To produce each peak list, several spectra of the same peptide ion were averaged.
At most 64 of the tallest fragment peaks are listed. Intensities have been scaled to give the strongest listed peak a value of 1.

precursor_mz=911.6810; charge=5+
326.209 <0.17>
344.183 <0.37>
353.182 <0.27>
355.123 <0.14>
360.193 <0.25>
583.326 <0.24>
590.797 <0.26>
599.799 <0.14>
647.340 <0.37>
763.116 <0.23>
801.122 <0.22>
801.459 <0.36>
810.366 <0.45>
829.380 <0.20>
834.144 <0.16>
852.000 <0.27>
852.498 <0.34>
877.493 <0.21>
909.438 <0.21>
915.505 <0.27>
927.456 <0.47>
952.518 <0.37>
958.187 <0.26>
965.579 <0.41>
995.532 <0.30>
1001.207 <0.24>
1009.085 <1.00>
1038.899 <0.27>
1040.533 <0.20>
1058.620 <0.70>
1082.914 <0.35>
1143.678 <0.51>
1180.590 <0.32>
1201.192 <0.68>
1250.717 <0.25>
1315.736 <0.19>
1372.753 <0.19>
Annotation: 852.000 y15 2+, 965.579 y18 2+ +GAV, 1009.085 y19 2+ +S, 1058.620 y20 2+ +V, 1143.678 y22 2+ +GL, 1201.192 y23 2+ +D, 801.122 y23 3+, 1250.717 y24 2+ +V, 834.144 y24 3+, 1372.753 y26 2+ +DE, 915.505 y26 3+, 958.187 y27 3+ +Q, 1001.207 y28 3+ +E, 1038.899 y29 3+ +L, 353.182 b3 +E[Glu->pyro-Glu]QL, 810.366 b7, 909.438 b8 +V, 1180.590 b11 +LGT, 801.459 y23 3+ 13C, 852.498 y15 2+ 13C
Ranked matches:
1. E[Glu->pyro-Glu]QLEDNVVLGTLM[Oxidation]LEQDEVDGLVSGAVHTTANTIRPPLQLIK - 0.90
Elemental formula: C198H329N53O67S
Theoretical neutral mass: 4553.3687 Da
Cleavages seen: 15 of 41
Protein's organism: Escherichia coli
Order not fixed by the main ion series: E1-L3, E4-V7, L9-T11, L12-M13, D17-E18, G21-L22, G25-V27, H28-K42

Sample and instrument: Source organism: Escherichia coli. The fragments were produced by HCD.